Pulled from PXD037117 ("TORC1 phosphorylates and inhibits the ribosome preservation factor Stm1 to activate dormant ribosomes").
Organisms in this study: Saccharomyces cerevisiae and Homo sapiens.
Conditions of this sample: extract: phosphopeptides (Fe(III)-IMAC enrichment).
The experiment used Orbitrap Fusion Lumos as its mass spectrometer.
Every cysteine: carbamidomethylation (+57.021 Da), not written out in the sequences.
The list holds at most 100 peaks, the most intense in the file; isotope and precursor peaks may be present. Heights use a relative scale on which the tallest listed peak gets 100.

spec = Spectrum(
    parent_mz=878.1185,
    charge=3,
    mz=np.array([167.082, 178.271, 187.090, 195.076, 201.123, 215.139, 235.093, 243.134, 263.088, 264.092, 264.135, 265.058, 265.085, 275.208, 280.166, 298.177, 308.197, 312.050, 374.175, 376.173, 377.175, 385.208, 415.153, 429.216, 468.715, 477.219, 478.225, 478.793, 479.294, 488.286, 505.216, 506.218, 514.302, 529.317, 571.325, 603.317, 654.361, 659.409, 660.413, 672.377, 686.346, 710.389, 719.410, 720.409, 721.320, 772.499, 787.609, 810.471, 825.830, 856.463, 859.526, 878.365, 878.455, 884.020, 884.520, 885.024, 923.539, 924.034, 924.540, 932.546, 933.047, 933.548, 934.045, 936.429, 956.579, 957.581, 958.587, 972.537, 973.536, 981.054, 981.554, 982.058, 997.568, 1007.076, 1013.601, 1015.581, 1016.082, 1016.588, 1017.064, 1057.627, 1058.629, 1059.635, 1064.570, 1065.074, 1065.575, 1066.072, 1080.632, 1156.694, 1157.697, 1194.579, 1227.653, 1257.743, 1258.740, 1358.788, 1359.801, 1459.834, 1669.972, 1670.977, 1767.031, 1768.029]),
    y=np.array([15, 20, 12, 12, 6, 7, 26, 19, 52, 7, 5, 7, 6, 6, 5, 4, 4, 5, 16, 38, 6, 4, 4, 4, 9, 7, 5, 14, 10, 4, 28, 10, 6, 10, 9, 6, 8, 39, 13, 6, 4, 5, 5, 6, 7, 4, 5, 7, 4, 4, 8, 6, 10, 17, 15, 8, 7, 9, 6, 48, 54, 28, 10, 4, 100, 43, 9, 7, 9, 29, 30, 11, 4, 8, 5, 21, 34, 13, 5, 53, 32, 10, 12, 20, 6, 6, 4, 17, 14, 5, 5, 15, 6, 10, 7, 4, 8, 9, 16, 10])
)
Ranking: {"MMLEPS[Phospho]PPPLTTTVTPSLPSSLKK": "very high"}
Modified residues: phosphorylation on S6 | Theoretical neutral mass: 2631.3305 Da | Mass error: +1.2 ppm | Precursor neutral mass: 2631.334 Da
Peak labels:
ion	m/z
internal-TV	201.12
internal-LT	215.14
a_2	235.09
internal-LE	243.13
b_2	263.09
b_2 isotope	264.09
internal-PS[Phospho]	265.06
y_2	275.21
internal-VTP-H2O	280.17
internal-VTP	298.18
internal-PPL	308.20
internal-MLE	374.18
b_3	376.17
b_3 isotope	377.18
internal-VTPS	385.21
a_4	477.22
y_9^2+	478.79
y_9^2+ isotope	479.29
b_4	505.22
b_4 isotope	506.22
y_10^2+	529.32
y_6	659.41
y_6 isotope	660.41
y_7	772.50
y_8	859.53
y_17^2+	884.02
y_17^2+ isotope	884.52
y_17^2+ 2nd isotope	885.02
y_18-H2O^2+	923.54
y_18-NH3^2+	924.03
y_18-NH3^2+ isotope	924.54
y_18^2+	932.55
y_18^2+ isotope	933.05
y_18^2+ 2nd isotope	933.55
y_18^2+ 3rd isotope	934.05
y_9	956.58
y_9 isotope	957.58
y_9 2nd isotope	958.59
y_20-H3PO4^2+	1015.58
y_20-H3PO4^2+ isotope	1016.08
y_20-H3PO4^2+ 2nd isotope	1016.59
y_10	1057.63
y_10 isotope	1058.63
y_10 2nd isotope	1059.64
y_20^2+	1064.57
y_20^2+ isotope	1065.07
y_20^2+ 2nd isotope	1065.58
y_20^2+ 3rd isotope	1066.07
y_11	1156.69
y_11 isotope	1157.70
y_12	1257.74
y_12 isotope	1258.74
y_13	1358.79
y_13 isotope	1359.80
y_14	1459.83
y_16	1669.97
y_16 isotope	1670.98
y_17	1767.03
y_17 isotope	1768.03